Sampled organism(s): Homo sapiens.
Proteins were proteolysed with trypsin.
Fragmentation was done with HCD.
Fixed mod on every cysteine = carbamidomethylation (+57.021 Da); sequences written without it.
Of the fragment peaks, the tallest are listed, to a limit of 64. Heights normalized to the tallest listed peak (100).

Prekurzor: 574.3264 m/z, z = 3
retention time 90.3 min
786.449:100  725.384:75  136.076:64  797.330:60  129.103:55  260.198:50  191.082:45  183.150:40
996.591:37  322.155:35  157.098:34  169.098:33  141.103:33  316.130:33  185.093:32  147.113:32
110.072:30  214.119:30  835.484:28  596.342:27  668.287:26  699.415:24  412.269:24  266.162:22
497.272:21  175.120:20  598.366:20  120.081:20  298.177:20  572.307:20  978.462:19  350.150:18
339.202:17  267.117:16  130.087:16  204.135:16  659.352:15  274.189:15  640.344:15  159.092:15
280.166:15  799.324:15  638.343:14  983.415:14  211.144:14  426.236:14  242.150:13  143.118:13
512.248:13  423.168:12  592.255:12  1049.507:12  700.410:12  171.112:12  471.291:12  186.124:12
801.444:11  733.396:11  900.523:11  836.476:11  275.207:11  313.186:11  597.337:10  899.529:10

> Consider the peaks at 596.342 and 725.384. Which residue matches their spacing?
Peak-to-peak difference 129.042; matches glutamate (E), residue mass 129.043.

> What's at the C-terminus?
That is lysine (K).

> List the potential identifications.
1) SPLQAVEPISTSVHKK [99%]

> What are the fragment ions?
[(147.11, "y1"), (275.21, "y2"), (412.27, "y3"), (598.37, "y5"), (699.42, "y6"), (786.45, "y7"), (899.53, "y8"), (996.59, "y9"), (185.09, "b2"), (298.18, "b3"), (426.24, "b4"), (497.27, "b5"), (596.34, "b6"), (725.38, "b7"), (129.10, "y1-H2O"), (130.09, "y1-NH3"), (280.17, "b3-H2O"), (157.10, "a2"), (313.19, "int. LQA"), (339.20, "int. PLQ"), (110.07, "imm. H")]

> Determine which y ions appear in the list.
y1, y2, y3, y5, y6, y7, y8 and y9.

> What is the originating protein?
Cytoplasmic dynein 2 intermediate chain 1 (DYNC2I1, Q8WVS4), residues 763 to 778.